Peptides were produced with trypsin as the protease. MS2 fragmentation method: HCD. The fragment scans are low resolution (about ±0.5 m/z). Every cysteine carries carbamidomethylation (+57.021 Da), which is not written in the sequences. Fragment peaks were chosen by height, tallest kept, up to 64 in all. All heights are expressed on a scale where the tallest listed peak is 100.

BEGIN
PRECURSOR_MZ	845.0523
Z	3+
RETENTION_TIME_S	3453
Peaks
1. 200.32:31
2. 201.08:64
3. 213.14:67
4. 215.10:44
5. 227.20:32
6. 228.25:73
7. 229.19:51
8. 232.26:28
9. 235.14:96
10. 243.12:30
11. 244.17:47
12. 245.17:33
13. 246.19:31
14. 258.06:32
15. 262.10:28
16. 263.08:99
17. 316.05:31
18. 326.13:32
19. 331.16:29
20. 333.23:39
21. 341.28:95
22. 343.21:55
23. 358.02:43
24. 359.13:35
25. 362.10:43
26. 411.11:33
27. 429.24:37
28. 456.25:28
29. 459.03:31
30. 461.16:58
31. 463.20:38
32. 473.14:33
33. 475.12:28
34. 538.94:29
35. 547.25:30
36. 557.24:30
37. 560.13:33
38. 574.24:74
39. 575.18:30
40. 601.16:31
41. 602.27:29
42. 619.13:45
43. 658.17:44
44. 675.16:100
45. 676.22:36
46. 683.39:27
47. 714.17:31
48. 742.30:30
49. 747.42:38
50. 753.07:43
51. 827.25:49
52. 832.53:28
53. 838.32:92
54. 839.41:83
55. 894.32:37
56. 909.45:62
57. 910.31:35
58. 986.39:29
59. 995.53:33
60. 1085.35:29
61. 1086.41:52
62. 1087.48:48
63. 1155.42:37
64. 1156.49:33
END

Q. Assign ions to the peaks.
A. b2 263.08, a2 235.14, y7 838.32, y5 574.24, y8 909.45, y4 461.16, y19^2 1086.41, b3 362.10, y3 333.23, b13^2 747.42, b4 463.20, y10 1155.42, y8 13C 910.31, y10 13C 1156.49, y5 13C 575.18, b4^2 or y2 232.26

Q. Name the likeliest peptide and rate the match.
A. DFVTSNEDIDLEDMAYTLQTGR (confident)